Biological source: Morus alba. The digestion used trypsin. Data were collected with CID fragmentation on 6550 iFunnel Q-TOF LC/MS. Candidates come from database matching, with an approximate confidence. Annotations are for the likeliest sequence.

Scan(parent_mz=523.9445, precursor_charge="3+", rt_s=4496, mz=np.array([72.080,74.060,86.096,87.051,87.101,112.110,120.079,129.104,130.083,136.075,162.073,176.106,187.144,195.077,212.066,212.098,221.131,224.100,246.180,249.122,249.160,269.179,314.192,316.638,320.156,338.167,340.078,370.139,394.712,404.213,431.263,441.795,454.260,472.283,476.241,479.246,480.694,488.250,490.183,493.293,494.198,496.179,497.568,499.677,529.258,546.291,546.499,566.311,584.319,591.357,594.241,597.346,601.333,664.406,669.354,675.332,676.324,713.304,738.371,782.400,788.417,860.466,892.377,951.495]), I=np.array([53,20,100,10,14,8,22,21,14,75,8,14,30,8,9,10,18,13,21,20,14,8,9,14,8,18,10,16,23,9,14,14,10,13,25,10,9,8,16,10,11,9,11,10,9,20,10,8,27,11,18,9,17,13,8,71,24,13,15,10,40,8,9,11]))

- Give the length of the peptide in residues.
  Length: 14 residues.

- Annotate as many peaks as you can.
  imm(L/I) (86.096), imm(Y) (136.075), y6 (675.332), imm(V) (72.080), y7 (788.417), y8++ (476.241), y7++ (394.712), imm(F) (120.079), y1-H2O (129.104), y2 (246.180), y5 (546.291), y1++ (74.060), b2 (249.122), y6++ (338.167), a2 (221.131), b6-H2O (601.333), imm(L/I) 13C (87.101), y4 (431.263), y8 (951.495), b7 (782.400), y5-NH3 (529.258)

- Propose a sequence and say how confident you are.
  {"FTTIGVYLEDNAVK": "99%"}